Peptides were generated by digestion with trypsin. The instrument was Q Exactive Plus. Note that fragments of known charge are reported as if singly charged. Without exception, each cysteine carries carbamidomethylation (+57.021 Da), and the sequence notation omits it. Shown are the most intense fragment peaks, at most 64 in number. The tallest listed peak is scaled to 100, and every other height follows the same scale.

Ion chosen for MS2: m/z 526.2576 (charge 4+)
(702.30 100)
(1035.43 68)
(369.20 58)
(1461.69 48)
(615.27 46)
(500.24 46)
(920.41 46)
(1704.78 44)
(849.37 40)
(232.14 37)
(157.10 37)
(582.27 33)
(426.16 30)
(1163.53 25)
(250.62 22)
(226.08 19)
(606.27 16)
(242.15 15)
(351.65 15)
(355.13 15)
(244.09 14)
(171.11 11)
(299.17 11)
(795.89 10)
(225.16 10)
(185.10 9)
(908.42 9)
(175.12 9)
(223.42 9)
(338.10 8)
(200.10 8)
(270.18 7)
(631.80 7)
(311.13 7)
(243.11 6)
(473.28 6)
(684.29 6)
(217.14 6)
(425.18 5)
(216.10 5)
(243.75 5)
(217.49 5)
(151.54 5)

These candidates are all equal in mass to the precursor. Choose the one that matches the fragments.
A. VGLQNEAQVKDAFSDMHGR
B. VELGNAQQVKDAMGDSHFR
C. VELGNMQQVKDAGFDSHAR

Chosen: A (VGLQNEAQVKDAFSDMHGR).

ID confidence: 0.99
Annotated peaks: 157.10 b_2, 171.11 internal-GL, 175.12 y_1, 185.10 y_3^2, 200.10 internal-AQ, 216.10 internal-NE-28, 226.08 internal-NE-18, 232.14 y_2, 242.15 internal-LQ, 243.11 internal-QN, 244.09 internal-NE, 250.62 y_4^2, 270.18 b_3, 299.17 internal-GLQ, 351.65 y_6^2, 369.20 y_3, 500.24 y_4, 582.27 y_10^2, 615.27 y_5, 631.80 y_11^2, 684.29 y_6-18, 702.30 y_6, 849.37 y_7, 908.42 y_16-17^2, 920.41 y_8, 1035.43 y_9, 1163.53 y_10, 1461.69 y_13, 1704.78 y_15